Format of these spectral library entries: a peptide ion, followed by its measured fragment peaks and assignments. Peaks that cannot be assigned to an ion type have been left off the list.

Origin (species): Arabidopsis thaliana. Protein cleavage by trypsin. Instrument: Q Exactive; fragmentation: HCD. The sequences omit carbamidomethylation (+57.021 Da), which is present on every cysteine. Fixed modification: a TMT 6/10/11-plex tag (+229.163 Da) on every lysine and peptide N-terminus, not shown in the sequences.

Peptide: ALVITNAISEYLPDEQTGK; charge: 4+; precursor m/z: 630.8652
```text
513.368 | 999 "b3"
433.303 | 859 "y2"
230.172 | 836 "intact tag"
376.282 | 796 "y1"
136.077 | 644 "imm. Y"
534.354 | 617 "y3"
1003.537 | 438 "y7"
912.588 | 431 "b7"
414.298 | 427 "b2"
727.506 | 374 "b5"
709.492 | 340 "b5-H2O"
841.545 | 239 "b6"
516.334 | 197 "y3-H2O"
380.152 | 195 "internal-SEY"
986.538 | 185 "y7-H2O isotope"
502.276 | 179 "y7^2+"
493.760 | 178 "y7-NH3^2+"
985.525 | 174 "y7-H2O"
342.137 | 171 "internal-PDE"
493.268 | 160 "y7-H2O^2+"
662.408 | 155 "y4"
906.496 | 142 "y6"
287.136 | 133 "internal-TNA"
```
Probability correct: 99%